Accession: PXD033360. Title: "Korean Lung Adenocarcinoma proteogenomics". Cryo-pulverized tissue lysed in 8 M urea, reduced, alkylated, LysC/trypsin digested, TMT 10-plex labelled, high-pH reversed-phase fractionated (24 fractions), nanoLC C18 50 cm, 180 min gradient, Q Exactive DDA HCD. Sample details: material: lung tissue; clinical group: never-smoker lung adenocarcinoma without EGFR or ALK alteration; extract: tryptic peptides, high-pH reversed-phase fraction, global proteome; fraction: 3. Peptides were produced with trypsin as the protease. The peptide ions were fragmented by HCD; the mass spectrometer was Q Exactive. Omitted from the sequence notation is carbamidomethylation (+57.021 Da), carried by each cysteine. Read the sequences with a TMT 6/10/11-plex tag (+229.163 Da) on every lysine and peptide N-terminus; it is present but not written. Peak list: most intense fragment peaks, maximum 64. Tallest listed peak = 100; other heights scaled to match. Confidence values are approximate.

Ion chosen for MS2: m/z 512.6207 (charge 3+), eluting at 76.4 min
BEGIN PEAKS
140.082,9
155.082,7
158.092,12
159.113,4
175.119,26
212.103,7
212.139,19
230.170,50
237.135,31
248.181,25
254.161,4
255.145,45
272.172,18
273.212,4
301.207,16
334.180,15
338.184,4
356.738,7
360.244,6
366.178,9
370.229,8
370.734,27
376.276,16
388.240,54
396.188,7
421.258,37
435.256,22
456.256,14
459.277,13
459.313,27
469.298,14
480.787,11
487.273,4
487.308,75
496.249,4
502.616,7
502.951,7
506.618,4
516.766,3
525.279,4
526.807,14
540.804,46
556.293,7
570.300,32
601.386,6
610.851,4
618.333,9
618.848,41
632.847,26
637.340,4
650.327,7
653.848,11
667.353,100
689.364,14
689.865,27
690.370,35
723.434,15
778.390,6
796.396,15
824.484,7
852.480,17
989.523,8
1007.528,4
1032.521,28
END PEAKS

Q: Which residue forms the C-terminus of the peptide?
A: R (arginine).

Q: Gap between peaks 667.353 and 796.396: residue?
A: Taking the difference yields 129.043, in agreement with glutamate (E), residue mass 129.043.

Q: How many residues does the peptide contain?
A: It contains 13 residues.

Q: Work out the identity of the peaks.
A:
* 175.12 = y1
* 272.17 = y2
* 456.26 = y4
* 570.30 = y6
* 667.35 = y7
* 334.18 = y7^2+
* 796.40 = y8
* 525.28 = y10^2+
* 618.33 = y12^2+
* 301.21 = b1
* 388.24 = b2
* 487.31 = b3
* 370.73 = b5^2+
* 435.26 = b6^2+
* 540.80 = b9^2+
* 632.85 = b11^2+
* 158.09 = y1-NH3
* 254.16 = y2-H2O
* 255.15 = y2-NH3
* 496.25 = y5-NH3
* 650.33 = y7-NH3
* 778.39 = y8-H2O
* 1032.52 = y10-NH3
* 516.77 = y10-NH3^2+
* 370.23 = b2-H2O
* 469.30 = b3-H2O
* 723.43 = b5-NH3
* 852.48 = b6-NH3
* 273.21 = a1
* 360.24 = a2
* 459.31 = a3
* 506.62 = precursor-H2O^3+
* 155.08 = internal PG
* 212.10 = internal PGG
* 396.19 = internal PGGPS
* 230.17 = whole tag

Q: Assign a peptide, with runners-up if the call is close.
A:
1. ASVPREPGGPSPR (firm, 99%)

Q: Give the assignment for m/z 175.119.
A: The signal at m/z 175.119 corresponds to y1, namely the last residue (R), charge 1+.

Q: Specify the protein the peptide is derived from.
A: Phosphoribosylformylglycinamidine synthase (PFAS, O15067), residues 1052 to 1064.